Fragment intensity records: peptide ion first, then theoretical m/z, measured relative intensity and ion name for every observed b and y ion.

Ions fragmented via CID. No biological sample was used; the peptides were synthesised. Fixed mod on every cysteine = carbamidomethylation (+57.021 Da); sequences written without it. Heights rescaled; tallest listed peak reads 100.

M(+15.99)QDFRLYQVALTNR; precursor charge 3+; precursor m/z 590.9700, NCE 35
- 1268.609(1%) b10
- 1233.706(1%) y10
- 1197.572(2%) b9
- 1098.504(5%) b8
- 970.445(12%) b7
- 964.521(4%) y8
- 812.434(9%) y13^2+
- 807.382(9%) b6
- 801.458(17%) y7
- 748.404(64%) y12^2+
- 694.298(8%) b5
- 691.350(39%) b11^2+
- 673.399(50%) y6
- 634.808(74%) b10^2+
- 617.357(7%) y10^2+
- 599.290(23%) b9^2+
- 574.331(100%) y5
- 549.755(100%) b8^2+
- 539.306(2%) y9^2+
- 538.197(5%) b4
- 503.294(85%) y4
- 485.726(18%) b7^2+
- 482.764(5%) y8^2+
- 404.195(7%) b6^2+
- 401.233(3%) y7^2+
- 391.128(19%) b3
- 390.210(53%) y3
- 347.652(2%) b5^2+
- 337.203(2%) y6^2+
- 289.162(6%) y2
- 287.669(1%) y5^2+
- 276.101(11%) b2
- 252.150(1%) y4^2+
- 175.119(3%) y1

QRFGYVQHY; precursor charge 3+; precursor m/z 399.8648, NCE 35
- 913.420(1%) y7
- 879.447(1%) b7
- 766.352(2%) y6
- 751.389(3%) b6
- 709.330(4%) y5
- 652.320(45%) b5
- 546.267(88%) y4
- 508.757(40%) b8^2+
- 489.257(19%) b4
- 457.214(7%) y7^2+
- 447.199(100%) y3
- 440.227(4%) b7^2+
- 432.235(6%) b3
- 376.198(52%) b6^2+
- 355.169(17%) y5^2+
- 326.664(45%) b5^2+
- 319.140(17%) y2
- 285.167(7%) b2
- 273.637(45%) y4^2+
- 245.132(5%) b4^2+
- 224.103(4%) y3^2+
- 216.621(1%) b3^2+
- 182.081(16%) y1
- 160.074(1%) y2^2+

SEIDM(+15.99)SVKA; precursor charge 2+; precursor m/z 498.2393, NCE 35
- 908.439(1%) y8
- 906.424(2%) b8
- 779.397(100%) y7
- 778.329(44%) b7
- 679.260(2%) b6
- 666.313(38%) y6
- 592.228(5%) b5
- 551.286(7%) y5
- 454.723(6%) y8^2+
- 453.715(20%) b8^2+
- 445.193(8%) b4
- 404.250(5%) y4
- 390.202(15%) y7^2+
- 330.166(10%) b3
- 317.218(2%) y3
- 276.147(1%) y5^2+
- 218.150(24%) y2
- 217.082(46%) b2

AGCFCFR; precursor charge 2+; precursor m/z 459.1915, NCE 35
- 846.339(2%) y6
- 789.317(7%) y5
- 743.264(5%) b6
- 629.286(61%) y4
- 596.196(5%) b5
- 482.218(26%) y3
- 436.165(8%) b4
- 423.673(15%) y6^2+
- 395.162(100%) y5^2+
- 322.187(11%) y2
- 315.147(1%) y4^2+
- 289.096(26%) b3
- 175.119(8%) y1
- 129.066(1%) b2

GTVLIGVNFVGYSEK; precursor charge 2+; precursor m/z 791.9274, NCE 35
- 1436.742(3%) b14
- 1424.778(1%) y13
- 1325.710(3%) y12
- 1307.699(3%) b13
- 1220.667(20%) b12
- 1212.626(23%) y11
- 1099.542(100%) y10
- 1057.604(9%) b11
- 1042.520(17%) y9
- 1000.583(20%) b10
- 943.452(38%) y8
- 901.514(6%) b9
- 829.409(11%) y7
- 763.417(2%) y14^2+
- 754.446(6%) b8
- 712.893(4%) y13^2+
- 682.341(10%) y6
- 663.359(9%) y12^2+
- 640.403(14%) b7
- 606.817(4%) y11^2+
- 583.272(34%) y5
- 550.275(1%) y10^2+
- 541.334(5%) b6
- 526.251(14%) y4
- 484.313(18%) b5
- 472.230(1%) y8^2+
- 415.208(1%) y7^2+
- 371.229(10%) b4
- 363.187(17%) y3
- 276.155(1%) y2
- 258.145(3%) b3

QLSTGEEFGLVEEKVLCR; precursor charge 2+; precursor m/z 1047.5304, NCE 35
- 1965.995(2%) y17
- 1919.942(6%) b17
- 1852.911(11%) y16
- 1765.879(5%) y15
- 1759.911(8%) b16
- 1664.831(27%) y14
- 1646.827(11%) b15
- 1607.810(11%) y13
- 1547.759(4%) b14
- 1478.767(39%) y12
- 1419.664(8%) b13
- 1349.725(73%) y11
- 1290.621(13%) b12
- 1202.656(95%) y10
- 1161.579(16%) b11
- 1145.635(22%) y9
- 1062.510(8%) b10
- 1032.551(81%) y8
- 983.501(100%) y17^2+
- 960.475(17%) b17^2+
- 949.426(25%) b9
- 933.482(84%) y7
- 926.959(77%) y16^2+
- 892.405(22%) b8
- 883.443(36%) y15^2+
- 880.459(8%) b16^2+
- 832.919(32%) y14^2+
- 823.917(7%) b15^2+
- 804.440(56%) y6
- 804.409(56%) y13^2+
- 774.383(13%) b14^2+
- 745.336(10%) b7
- 739.887(8%) y12^2+
- 675.397(46%) y5
- 675.366(46%) y11^2+
- 616.294(4%) b6
- 601.832(5%) y10^2+
- 573.321(7%) y9^2+
- 547.302(20%) y4
- 487.251(2%) b5
- 448.234(27%) y3
- 430.230(10%) b4
- 335.150(3%) y2